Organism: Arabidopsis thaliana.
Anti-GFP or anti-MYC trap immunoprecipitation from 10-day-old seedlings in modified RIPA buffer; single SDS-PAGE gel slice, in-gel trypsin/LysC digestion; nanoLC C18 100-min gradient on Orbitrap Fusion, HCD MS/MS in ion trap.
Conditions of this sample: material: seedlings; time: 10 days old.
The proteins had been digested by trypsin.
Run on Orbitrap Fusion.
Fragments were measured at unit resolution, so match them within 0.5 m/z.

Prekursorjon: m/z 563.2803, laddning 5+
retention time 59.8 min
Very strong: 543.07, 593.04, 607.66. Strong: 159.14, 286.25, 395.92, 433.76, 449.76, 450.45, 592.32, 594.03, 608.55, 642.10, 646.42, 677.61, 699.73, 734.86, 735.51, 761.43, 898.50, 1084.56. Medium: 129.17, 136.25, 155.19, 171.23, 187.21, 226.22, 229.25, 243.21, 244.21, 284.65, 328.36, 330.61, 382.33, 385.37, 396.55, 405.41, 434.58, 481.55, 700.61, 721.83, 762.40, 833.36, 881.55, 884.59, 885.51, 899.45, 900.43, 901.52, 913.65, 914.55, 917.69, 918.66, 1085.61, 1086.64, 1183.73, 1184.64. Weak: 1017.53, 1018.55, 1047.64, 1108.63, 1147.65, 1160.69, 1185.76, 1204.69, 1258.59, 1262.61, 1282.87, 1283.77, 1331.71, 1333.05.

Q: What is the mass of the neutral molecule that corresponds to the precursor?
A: 2811.365 Da, i.e. (m/z − 1.00728) × 5.

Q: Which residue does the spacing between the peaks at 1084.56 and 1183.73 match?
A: Here the gap is 99.17, a match for valine (V) with its residue mass of 99.07.

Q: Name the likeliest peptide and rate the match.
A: QADKYEDKGPVIDAVVWHDGEVWR (very strong)

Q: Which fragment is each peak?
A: {"y5": 646.42, "y6": 761.43, "y7": 898.50, "y7^2+": 449.76, "y8": 1084.56, "y8^2+": 543.07, "y9": 1183.73, "y9^2+": 592.32, "y10^2+": 642.10, "y11^2+": 677.61, "y12^2+": 734.86, "b7-17": 833.36, "b9-17": 1018.55, "Imm-Y": 136.25, "Imm-W": 159.14, "y6 isotope": 762.40, "y7 isotope": 899.45, "y8 isotope": 1085.61, "y9 isotope": 1184.64}

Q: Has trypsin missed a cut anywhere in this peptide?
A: Uncut after K4 and K8; total 2.

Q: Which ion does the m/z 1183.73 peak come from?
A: m/z 1183.73 is assigned as y9, that is, the last 9 residues (VWHDGEVWR), charge 1+.

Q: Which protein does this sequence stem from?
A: Tripeptidyl-peptidase 2 (TPP2, F4JVN6), residues 286 to 309 (not unique: other genes encoding it, 3).